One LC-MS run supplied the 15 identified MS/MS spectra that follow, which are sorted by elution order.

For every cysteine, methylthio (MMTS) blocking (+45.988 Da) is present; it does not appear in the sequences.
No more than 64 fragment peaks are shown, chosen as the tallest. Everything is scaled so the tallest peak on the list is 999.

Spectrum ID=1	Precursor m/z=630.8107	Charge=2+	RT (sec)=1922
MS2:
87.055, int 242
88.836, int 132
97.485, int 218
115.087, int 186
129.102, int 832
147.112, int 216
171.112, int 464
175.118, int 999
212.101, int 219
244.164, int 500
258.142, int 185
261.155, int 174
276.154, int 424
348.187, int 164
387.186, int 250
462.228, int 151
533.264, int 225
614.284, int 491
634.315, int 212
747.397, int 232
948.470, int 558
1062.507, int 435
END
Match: TPNSNLTANSNK, almost certain, 99%
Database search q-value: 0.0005 | Source protein: RNA-binding suppressor of PAS kinase protein 1 (RBS1, Q05672) | Residues the ladder does not order: T1-P2, S4-N5
Explained peaks:
87.055  immonium N
129.102  y1-H2O
147.112  y1
171.112  a2
261.155  y2
348.187  y3
462.228  y4
533.264  y5
634.315  y6
747.397  y7
948.470  y9
1062.507  y10

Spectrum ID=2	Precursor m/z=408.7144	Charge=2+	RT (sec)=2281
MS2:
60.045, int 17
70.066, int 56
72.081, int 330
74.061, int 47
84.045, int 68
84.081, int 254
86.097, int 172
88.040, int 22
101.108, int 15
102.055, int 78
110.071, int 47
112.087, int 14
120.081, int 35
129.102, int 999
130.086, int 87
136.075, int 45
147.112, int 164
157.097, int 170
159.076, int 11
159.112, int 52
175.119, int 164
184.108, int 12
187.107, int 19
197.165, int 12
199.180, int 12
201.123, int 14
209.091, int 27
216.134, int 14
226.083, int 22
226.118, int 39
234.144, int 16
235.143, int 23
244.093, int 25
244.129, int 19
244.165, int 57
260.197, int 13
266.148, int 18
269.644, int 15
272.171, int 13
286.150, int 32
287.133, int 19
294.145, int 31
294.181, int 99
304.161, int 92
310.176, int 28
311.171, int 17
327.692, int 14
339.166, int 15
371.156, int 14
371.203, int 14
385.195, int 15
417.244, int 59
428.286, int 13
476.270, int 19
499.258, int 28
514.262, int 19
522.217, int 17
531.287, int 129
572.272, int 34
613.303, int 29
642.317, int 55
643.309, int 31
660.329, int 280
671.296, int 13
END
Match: GVENIER, almost certain, 99%
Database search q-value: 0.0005 | Source protein: DNA-directed RNA polymerase II subunit RPB1 (RPO21, P04050) | Residues the ladder does not order: G1-V2
Explained peaks:
72.081  immonium V
84.045  immonium E-H2O
86.097  immonium L/I
102.055  immonium E
112.087  immonium R-NH3
129.102  a2
157.097  b2
175.119  y1
226.083  internal-EN-H2O
244.093  internal-EN
266.148  y4(2+)
286.150  y2-H2O
287.133  y2-NH3
304.161  y2
417.244  y3
514.262  y4-NH3
531.287  y4
643.309  y5-NH3
660.329  y5

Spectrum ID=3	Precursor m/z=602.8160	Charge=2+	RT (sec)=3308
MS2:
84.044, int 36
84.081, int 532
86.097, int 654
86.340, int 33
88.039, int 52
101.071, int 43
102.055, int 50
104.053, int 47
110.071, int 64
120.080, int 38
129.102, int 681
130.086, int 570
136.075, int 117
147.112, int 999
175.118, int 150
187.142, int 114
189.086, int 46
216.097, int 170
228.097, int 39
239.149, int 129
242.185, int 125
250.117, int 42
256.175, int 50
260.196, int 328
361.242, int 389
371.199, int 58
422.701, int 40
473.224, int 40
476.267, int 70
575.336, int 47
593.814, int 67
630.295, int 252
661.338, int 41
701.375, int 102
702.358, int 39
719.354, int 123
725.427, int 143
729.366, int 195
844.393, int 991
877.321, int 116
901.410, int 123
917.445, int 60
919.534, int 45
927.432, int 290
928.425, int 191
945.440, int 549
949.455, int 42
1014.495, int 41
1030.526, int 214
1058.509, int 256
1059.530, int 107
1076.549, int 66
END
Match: VRDQMVDTLK, highly likely, 85%
Residues the ladder does not order: V1-R2, Q4-M5
Explained peaks:
84.044  immonium Q-NH3
84.081  immonium K-NH3
86.097  immonium L/I
88.039  immonium D
101.071  immonium Q
104.053  immonium M
129.102  y1-H2O
130.086  y1-NH3
147.112  y1
239.149  b2-NH3
242.185  y2-H2O
256.175  b2
260.196  y2
361.242  y3
371.199  b3
422.701  b7(2+)
473.224  b8(2+)
476.267  y4
575.336  y5
593.814  p-H2O(2+)
630.295  b5
701.375  a6
729.366  b6
844.393  b7
917.445  a8
927.432  b8-H2O
945.440  b8
949.455  y8

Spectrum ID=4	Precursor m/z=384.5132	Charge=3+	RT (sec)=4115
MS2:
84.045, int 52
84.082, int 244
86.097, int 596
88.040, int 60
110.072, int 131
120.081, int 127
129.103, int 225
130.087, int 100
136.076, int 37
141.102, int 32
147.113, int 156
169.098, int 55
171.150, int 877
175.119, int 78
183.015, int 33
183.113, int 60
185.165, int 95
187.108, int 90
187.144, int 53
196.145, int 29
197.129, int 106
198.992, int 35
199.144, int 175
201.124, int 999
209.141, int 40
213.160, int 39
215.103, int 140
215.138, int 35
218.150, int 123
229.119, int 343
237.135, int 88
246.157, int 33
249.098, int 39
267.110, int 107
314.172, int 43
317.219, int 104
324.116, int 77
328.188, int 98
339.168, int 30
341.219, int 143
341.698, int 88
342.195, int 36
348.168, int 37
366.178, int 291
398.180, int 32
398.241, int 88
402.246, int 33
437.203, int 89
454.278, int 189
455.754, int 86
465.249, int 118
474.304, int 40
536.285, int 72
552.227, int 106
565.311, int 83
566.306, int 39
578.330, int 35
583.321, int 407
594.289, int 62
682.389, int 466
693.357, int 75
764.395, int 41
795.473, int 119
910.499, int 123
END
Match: QLDDKDICR, highly likely, 90%
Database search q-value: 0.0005 | Source protein: Vacuolar transporter chaperone complex subunit 4 (VTC4, P47075) | Residues the ladder does not order: Q1-D3, D4-K5
Explained peaks:
84.045  immonium Q-NH3
84.082  immonium K-NH3
86.097  immonium L/I
88.040  immonium D
175.119  y1
324.116  y2
339.168  b3-H2O
398.180  y6(2+)
437.203  y3
552.227  y4

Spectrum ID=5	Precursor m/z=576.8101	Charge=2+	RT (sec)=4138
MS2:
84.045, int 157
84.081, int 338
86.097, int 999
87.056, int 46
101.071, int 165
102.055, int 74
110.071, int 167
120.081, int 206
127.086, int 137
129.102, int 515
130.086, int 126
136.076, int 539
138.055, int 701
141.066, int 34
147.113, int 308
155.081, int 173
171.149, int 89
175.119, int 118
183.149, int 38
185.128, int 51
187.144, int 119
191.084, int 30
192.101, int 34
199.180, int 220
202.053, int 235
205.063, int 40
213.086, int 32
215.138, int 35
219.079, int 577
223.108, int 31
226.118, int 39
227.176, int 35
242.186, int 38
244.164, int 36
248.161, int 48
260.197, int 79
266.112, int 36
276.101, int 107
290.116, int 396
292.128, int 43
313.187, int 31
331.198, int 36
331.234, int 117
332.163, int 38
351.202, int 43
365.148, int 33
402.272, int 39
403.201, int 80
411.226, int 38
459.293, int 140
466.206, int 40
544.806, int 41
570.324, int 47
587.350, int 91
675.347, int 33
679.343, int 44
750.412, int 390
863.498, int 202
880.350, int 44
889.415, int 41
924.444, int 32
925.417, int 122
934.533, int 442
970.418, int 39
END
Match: AM(+15.99)ALYQGAALK, almost certain, 99%
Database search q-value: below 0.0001 | Source protein: ERAD-associated E3 ubiquitin-protein ligase component HRD3 (HRD3, Q05787) | Residues the ladder does not order: A1-M2
Explained peaks:
84.045  immonium Q-NH3
84.081  immonium K-NH3
86.097  immonium L/I
101.071  immonium Q
129.102  y1-H2O
130.086  y1-NH3
136.076  immonium Y
147.113  y1
155.081  b2-CH4SO
185.128  internal-AL
191.084  a2
219.079  b2
226.118  b3-CH4SO
242.186  y2-H2O
260.197  y2
290.116  b3
292.128  internal-YQ
313.187  internal-GAAL
331.234  y3
332.163  internal-M(+15.99)AL
402.272  y4
403.201  b4
459.293  y5
544.806  p-CH4SO(2+)
570.324  y6-NH3
587.350  y6
750.412  y7
863.498  y8
934.533  y9

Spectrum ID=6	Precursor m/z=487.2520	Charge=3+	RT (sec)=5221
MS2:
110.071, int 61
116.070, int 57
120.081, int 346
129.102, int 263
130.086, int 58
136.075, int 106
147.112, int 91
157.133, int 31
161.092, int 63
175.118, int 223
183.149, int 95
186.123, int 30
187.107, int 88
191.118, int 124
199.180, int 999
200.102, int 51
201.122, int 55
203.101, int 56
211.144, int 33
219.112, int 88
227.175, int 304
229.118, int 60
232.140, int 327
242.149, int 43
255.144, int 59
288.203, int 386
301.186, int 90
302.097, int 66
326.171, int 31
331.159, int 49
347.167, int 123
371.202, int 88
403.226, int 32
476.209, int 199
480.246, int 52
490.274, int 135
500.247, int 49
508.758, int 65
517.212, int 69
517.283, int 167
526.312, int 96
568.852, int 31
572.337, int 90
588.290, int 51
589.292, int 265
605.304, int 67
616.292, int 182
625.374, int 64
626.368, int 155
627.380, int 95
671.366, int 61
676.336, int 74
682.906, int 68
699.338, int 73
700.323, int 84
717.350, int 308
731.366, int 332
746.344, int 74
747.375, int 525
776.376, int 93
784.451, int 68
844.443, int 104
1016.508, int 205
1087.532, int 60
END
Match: SKDDAVIDVNDLR, almost certain, 99%
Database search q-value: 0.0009 | Source protein: Signal peptidase complex subunit 3 (SPC3, Q12133) | Residues the ladder does not order: S1-D3, D4-V6, D8-N10
Explained peaks:
175.118  y1
288.203  y2
331.159  b3
403.226  y3
500.247  y4-NH3
616.292  b6
731.366  y6
844.443  y7

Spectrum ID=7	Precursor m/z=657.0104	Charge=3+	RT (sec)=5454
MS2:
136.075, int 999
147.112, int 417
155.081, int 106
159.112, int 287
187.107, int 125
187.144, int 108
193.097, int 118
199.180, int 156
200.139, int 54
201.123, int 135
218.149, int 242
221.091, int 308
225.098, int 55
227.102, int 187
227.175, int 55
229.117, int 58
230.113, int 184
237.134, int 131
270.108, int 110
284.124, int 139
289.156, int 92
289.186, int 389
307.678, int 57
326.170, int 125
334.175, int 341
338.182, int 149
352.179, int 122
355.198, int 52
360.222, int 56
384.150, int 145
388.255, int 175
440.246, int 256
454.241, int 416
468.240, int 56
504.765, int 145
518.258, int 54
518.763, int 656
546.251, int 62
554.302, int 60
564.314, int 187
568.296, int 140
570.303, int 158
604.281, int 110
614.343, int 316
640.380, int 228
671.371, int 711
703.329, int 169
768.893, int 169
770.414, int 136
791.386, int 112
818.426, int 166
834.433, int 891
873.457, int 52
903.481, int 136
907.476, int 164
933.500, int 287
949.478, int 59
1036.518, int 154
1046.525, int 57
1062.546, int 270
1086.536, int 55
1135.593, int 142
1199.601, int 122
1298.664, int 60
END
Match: YGIVHSLHEVYGPEVAAK, almost certain, 99%
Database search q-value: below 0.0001 | Source protein: DNA-directed RNA polymerase I subunit RPA190 (RPA190, P10964) | Residues the ladder does not order: S6-L7, P13-E14
Explained peaks:
136.075  immonium Y
147.112  y1
155.081  internal-GP
193.097  a2
200.139  y2-H2O
201.123  y2-NH3
218.149  y2
221.091  b2
225.098  internal-HS
227.102  internal-PE
229.117  internal-EV
237.134  internal-VH
284.124  internal-GPE
289.186  y3
307.678  y6(2+)
326.170  internal-PEV
334.175  b3
338.182  internal-HSL
388.255  y4
454.241  b8(2+)
518.763  b9(2+)
568.296  b10(2+)
570.303  b5
614.343  y6
671.371  y7
768.893  y14(2+)
770.414  b7
791.386  b14(2+)
818.426  y15(2+)
834.433  y8
903.481  y17(2+)
907.476  b8
933.500  y9
1036.518  b9
1062.546  y10
1135.593  b10
1199.601  y11
1298.664  b11

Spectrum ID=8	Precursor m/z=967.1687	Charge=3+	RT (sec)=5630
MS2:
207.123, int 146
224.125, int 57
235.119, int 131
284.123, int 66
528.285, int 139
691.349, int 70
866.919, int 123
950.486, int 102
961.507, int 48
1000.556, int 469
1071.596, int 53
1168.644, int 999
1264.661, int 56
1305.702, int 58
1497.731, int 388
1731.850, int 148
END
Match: ETAAGPANIRPYAGQPHPAPLVYPQQR, highly likely, 90%
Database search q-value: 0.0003 | Source protein: Uncharacterized membrane protein TOS7 (TOS7, Q08157) | Residues the ladder does not order: E1-Q15, P20-V22, P24-R27
Explained peaks:
207.123  internal-PH-CO
235.119  internal-PH
284.123  b3-H2O
528.285  y4
691.349  y5
1000.556  y8
1071.596  y9
1168.644  y10
1305.702  y11
1497.731  b15
1731.850  b17

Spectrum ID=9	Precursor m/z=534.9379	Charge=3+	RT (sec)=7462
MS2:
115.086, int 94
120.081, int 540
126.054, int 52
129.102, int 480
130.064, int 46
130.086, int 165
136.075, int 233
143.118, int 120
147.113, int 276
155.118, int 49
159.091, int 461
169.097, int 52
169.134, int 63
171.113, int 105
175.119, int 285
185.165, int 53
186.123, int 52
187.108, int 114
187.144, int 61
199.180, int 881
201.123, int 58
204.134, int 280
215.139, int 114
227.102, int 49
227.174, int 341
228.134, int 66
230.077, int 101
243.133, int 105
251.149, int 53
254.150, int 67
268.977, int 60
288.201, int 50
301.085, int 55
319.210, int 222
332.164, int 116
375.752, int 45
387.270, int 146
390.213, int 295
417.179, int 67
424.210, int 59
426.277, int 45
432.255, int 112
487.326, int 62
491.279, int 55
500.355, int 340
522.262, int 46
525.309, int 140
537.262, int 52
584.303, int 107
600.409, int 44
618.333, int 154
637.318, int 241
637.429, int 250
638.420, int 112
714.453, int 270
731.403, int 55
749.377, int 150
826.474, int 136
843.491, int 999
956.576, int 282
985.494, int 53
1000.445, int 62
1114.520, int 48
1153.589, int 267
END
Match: VDNYEHLDLIWGK via the M+1 peak, highly likely, 90%
Residues the ladder does not order: V1-E5, H6-L7, D8-I10
Explained peaks:
129.102  y1-H2O
130.086  y1-NH3
136.075  immonium Y
147.113  y1
159.091  immonium W
186.123  y2-H2O
187.108  a2
204.134  y2
390.213  y3
491.279  y8(2+)
731.403  y6
826.474  y7-H2O
Probably mixed in: LLENLNLLK (2+), giving b2 227.174, y4 487.326, y5 600.409, y6 714.453, y7 843.491, y8 956.576

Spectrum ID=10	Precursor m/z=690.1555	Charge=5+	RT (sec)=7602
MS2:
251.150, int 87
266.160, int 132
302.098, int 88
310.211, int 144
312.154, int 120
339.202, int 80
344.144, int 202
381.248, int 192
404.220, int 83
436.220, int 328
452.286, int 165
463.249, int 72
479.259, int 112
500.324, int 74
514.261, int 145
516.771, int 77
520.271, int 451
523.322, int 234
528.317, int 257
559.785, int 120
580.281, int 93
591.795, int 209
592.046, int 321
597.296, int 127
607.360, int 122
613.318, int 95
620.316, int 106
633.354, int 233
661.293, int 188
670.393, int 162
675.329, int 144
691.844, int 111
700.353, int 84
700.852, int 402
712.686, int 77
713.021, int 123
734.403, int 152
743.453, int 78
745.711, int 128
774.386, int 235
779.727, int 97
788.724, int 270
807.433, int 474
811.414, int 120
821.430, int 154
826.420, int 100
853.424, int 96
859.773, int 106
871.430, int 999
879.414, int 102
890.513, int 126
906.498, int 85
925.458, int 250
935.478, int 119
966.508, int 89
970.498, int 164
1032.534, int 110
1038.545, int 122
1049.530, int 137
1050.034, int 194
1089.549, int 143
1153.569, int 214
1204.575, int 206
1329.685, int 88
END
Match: DLLHKPEYYGIKPEWIDHEIVPIM(+15.99)HTEK, highly likely, 90%
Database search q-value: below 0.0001 | Source protein: Leucine--tRNA ligase, cytoplasmic (CDC60, P26637) | Residues the ladder does not order: D1-H4, P6-I11, K12-W15, I16-D17, H25-K28
Explained peaks:
310.211  internal-IVP
404.220  y7-CH4SO(2+)
436.220  y7(2+)
479.259  b4
514.261  y4
597.296  y5-CH4SO
607.360  b5
661.293  y5
745.711  b18(3+)
774.386  y6
788.724  b19(3+)
807.433  y7-CH4SO
826.420  b20(3+)
853.424  y7-H2O
871.430  y7
906.498  y8-CH4SO
935.478  b15(2+)
970.498  y8
1049.530  b17(2+)
1050.034  b17(2+) 13C
1329.685  b11
Probably mixed in: AAPVLAFPVDGPNSTIGGASTK (3+), giving b4 339.202, b5 452.286, y5 463.249, y6 520.271, b6 523.322, y7 633.354, b7 670.393, y8 734.403, y9 821.430, y11 1032.534, y12 1089.549, y13 1204.575

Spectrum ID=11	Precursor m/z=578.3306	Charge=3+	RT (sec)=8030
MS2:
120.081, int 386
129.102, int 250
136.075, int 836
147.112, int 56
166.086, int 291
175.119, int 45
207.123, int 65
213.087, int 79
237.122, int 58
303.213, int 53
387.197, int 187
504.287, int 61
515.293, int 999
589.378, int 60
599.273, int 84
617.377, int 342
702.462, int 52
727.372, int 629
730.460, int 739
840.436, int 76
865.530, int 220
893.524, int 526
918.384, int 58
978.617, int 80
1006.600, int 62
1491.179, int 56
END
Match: RISFILYLPDPDRK, almost certain, 99%
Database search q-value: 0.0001 | Source protein: Prolyl 3,4-dihydroxylase TPA1 (TPA1, P40032) | Residues the ladder does not order: R1-F4, P9-D10, P11-D12
Explained peaks:
120.081  immonium F
129.102  y1-H2O
136.075  immonium Y
147.112  y1
213.087  internal-PD
303.213  y2
504.287  b4
515.293  y4
589.378  a5
617.377  b5
702.462  a6
727.372  y6
730.460  b6
865.530  a7
893.524  b7
978.617  a8
1006.600  b8

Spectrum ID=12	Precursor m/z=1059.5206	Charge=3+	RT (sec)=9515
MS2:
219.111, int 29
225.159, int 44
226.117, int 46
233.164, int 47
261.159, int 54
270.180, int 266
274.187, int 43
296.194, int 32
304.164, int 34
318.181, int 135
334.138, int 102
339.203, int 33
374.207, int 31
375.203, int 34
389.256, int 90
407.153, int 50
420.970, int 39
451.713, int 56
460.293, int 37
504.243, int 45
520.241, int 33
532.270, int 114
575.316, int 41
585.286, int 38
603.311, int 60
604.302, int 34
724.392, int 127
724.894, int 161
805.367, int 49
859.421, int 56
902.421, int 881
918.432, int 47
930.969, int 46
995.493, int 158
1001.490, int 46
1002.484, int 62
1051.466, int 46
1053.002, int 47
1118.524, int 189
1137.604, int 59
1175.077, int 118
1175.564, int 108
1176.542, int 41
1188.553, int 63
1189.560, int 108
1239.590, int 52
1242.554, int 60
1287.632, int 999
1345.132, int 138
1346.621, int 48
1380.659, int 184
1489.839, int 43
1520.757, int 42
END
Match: VGLFADPQIMDEYSYPGRPQIVNYFTR, highly likely, 90%
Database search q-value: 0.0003 | Source protein: Cell division control protein 1 (CDC1, P40986) | Residues the ladder does not order: V1-L3, P7-Q8, Y13-Y15, P16-R18, P19-I21, V22-R27
Explained peaks:
219.111  internal-FA
226.117  internal-PQ
233.164  internal-LF-CO
261.159  internal-LF
270.180  b3
318.181  internal-GLF
334.138  internal-FAD
339.203  internal-PQI
575.316  a6
603.311  b6
724.392  y12(2+)
724.894  y12(2+) 13C
930.969  y15(2+)
995.493  y16(2+)
1053.002  y17(2+)
1118.524  y18(2+)
1137.604  y9
1175.077  y19(2+)
1189.560  b21(2+)
1287.632  y21(2+)
1345.132  y22(2+)
1380.659  y23(2+)

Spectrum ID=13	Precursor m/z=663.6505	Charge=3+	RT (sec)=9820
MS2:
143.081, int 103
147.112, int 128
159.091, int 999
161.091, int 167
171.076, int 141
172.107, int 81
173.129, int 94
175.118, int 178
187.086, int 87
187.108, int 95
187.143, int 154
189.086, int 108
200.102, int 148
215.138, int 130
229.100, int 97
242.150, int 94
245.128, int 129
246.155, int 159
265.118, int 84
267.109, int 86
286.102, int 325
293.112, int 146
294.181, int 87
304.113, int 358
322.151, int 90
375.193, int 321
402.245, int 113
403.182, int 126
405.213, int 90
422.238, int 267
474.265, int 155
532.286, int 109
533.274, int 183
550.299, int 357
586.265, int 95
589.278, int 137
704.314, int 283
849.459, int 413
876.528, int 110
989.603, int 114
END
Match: STDVWYEASTWIQQFK, almost certain, 99%
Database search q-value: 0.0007 | Source protein: Actin-related protein 7 (ARP7, Q12406) | Residues the ladder does not order: S1-T2, W5-T10, W11-I12
Explained peaks:
147.112  y1
159.091  immonium W
161.091  a2
171.076  b2-H2O
189.086  b2
242.150  internal-IQ
265.118  internal-YE-CO
286.102  b3-H2O
293.112  internal-YE
294.181  y2
304.113  b3
403.182  b4
405.213  y3-NH3
422.238  y3
532.286  y4-H2O
533.274  y4-NH3
550.299  y4
849.459  y6

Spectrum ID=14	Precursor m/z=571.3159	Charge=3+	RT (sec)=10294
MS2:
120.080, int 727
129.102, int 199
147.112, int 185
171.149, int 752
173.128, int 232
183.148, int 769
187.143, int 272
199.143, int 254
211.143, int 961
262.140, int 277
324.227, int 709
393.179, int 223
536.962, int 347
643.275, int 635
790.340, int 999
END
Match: VVPLIISSIFSYMDK, highly likely, 90%
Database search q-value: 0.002 | Source protein: Rho-GTPase-activating protein RGD2 (RGD2, P43556) | Residues the ladder does not order: P3-I9, S11-Y12
Explained peaks:
120.080  immonium F
129.102  y1-H2O
147.112  y1
171.149  a2
183.148  internal-PL-CO
199.143  b2
211.143  internal-PL
262.140  y2
324.227  internal-PLI
393.179  y3
643.275  y5
790.340  y6

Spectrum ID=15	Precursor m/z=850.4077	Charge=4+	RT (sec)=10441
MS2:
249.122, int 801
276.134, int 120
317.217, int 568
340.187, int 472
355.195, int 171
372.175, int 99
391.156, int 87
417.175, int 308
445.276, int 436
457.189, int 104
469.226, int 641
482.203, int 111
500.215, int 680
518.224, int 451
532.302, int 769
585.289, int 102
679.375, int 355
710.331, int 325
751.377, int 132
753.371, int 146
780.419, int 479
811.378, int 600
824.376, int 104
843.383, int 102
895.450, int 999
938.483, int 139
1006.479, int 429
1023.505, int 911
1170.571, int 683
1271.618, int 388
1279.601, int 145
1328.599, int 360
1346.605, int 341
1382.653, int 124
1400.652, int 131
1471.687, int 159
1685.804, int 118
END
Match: EFGTTPEKPEETPLEELAETFQDTFSGALGK, highly likely, 90%
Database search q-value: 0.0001 | Source protein: Fatty acid synthase subunit alpha (FAS2, P19097) | Residues the ladder does not order: E1-T12, P13-E15, E16-L17, G27-A28, L29-K31
Explained peaks:
249.122  a2
276.134  internal-FQ
317.217  y3
340.187  y7(2+)
355.195  internal-PEK
372.175  internal-LEE
391.156  internal-FQD
417.175  b4-H2O
445.276  y5
457.189  internal-PEET
469.226  internal-PLEE
518.224  b5-H2O
532.302  y6
679.375  y7
710.331  internal-PEKPEE
780.419  y8
843.383  b15(2+)
895.450  y9
1006.479  y10-NH3
1023.505  y10
1170.571  y11
1271.618  y12
1328.599  b12-H2O
1346.605  b12
1382.653  y13-H2O
1400.652  y13
1471.687  y14
1685.804  b15

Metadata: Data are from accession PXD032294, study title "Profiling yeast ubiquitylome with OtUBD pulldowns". The biological material was derived from Saccharomyces cerevisiae. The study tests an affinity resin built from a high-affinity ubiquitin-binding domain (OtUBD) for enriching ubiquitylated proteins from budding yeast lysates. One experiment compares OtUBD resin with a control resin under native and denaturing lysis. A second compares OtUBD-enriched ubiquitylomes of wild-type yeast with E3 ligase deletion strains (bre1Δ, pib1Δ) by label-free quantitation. Conditions of this sample: material: whole cell lysate, affinity pulldown eluate; medium: YPD; time: mid-exponential phase. The sample was digested using trypsin. Instrument | Q Exactive.